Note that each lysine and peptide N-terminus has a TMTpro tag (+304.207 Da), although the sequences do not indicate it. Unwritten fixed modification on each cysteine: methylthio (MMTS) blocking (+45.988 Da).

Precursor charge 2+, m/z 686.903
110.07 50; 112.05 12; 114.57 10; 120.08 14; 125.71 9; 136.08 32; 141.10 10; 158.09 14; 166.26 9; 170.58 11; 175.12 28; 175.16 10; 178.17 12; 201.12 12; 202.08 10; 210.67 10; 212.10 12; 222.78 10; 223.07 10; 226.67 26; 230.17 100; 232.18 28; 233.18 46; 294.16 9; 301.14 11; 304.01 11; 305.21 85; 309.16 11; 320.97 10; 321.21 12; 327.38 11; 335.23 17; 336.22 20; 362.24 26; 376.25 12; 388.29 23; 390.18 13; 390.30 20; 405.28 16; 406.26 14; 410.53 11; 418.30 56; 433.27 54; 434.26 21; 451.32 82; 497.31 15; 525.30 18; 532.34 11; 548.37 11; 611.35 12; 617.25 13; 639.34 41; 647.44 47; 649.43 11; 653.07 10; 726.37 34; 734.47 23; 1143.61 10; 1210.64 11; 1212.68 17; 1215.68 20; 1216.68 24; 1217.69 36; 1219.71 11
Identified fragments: immonium Y 136.08 | cleaved tag 305.21 | b1 362.24 | y1 451.32 | a2 497.31 | b2 525.30 | a3 611.35 | b3 639.34 | y3 647.44 | b4 726.37 | y4 734.47
What it could be:
  GYNSPVK, 95%
Modified residues: only the fixed ones
Calculated mass: 1371.8007 Da
Matched intensity: 30%
Backbone bonds with an ion: 5 of 6
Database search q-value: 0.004
Source protein: Heme-binding protein 2 (HEBP2, Q9Y5Z4)
Residues: 178-184
Organism: Homo sapiens
Specificity: one end was not made by the enzyme

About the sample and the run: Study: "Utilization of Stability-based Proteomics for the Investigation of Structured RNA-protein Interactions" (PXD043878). Sampled organism(s): Homo sapiens. Sample details: strain: LNCaP; material: nuclear lysate. Proteolysis: trypsin. Instrument: Orbitrap Exploris 480; fragmentation: HCD.